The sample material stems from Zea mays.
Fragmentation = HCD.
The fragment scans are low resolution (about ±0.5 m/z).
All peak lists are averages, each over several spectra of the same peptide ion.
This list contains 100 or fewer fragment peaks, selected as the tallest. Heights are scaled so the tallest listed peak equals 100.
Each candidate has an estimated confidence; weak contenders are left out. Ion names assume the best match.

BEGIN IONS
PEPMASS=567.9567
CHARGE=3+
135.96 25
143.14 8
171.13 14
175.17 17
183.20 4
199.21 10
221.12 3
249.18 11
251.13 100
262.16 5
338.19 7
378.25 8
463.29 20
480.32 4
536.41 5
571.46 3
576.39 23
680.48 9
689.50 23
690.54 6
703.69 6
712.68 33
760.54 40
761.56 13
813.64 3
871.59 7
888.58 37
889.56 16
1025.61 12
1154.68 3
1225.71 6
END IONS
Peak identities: 175.17 y1, 262.16 y2, 463.29 y4, 576.39 y5, 689.50 y6, 760.54 y7, 888.58 y8, 1025.61 y9, 1154.68 y10, 1225.71 y11, 712.68 y13++, 378.25 b3, 871.59 y8-NH3, 703.69 y13-H2O++, 251.13 a2, 135.96 Imm-Y, 690.54 y6 iso1, 761.56 y7 iso1, 889.56 y8 iso1
Best hit: DYVVAEHQALLNSSR 0.99
Modifications: none | Calculated monoisotopic mass: 1700.8482 Da | Share of listed intensity explained: 83% | Cleavages seen: 12 of 14